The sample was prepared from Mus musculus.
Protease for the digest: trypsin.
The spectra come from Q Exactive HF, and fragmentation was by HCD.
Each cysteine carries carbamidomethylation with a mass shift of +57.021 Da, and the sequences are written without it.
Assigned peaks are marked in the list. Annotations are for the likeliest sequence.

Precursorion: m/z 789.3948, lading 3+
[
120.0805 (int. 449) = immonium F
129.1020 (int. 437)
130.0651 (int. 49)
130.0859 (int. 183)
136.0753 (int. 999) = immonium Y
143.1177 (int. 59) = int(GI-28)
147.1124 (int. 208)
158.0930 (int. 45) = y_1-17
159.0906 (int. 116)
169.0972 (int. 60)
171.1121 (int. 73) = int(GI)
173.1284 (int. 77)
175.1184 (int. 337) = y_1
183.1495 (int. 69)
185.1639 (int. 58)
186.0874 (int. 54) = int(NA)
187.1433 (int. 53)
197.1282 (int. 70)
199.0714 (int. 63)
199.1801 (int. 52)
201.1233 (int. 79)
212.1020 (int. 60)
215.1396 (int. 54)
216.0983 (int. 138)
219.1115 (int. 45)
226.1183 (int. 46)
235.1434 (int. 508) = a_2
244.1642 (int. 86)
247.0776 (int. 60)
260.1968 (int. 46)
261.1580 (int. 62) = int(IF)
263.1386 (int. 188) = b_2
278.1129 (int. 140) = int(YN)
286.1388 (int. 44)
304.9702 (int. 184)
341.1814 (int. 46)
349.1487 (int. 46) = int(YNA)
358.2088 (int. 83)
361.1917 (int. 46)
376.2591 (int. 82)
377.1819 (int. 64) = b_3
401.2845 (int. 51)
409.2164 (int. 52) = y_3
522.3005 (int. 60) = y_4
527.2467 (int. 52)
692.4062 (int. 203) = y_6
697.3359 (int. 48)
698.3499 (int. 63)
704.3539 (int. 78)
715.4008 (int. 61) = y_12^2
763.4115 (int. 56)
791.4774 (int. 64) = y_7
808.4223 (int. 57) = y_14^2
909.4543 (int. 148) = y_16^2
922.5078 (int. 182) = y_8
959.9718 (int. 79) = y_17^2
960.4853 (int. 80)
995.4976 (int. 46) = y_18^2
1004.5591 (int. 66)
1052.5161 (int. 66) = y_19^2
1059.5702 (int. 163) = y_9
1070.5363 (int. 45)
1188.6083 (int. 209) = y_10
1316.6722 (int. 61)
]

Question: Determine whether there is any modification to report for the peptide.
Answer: None to report.

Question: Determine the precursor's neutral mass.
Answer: From (m/z − 1.00728) × 3 we get 2365.163 Da.

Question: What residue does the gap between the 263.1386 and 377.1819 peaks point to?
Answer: The gap equals 114.0433 and corresponds to asparagine (N), which has a residue mass of 114.0429.

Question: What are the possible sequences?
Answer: VYNATSDADLKEHMVGIIFSR (confidence 0.99)

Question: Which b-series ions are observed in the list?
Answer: b2 and b3.

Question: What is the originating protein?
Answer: E3 ubiquitin-protein ligase MYCBP2 (Mycbp2, Q7TPH6), residues 4010 to 4030.

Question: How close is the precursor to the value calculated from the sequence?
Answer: Error -4.7 ppm vs. calculated m/z 789.3985.

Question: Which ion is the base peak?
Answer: At m/z 136.0753: immonium Y, corresponding to the immonium ion of tyrosine.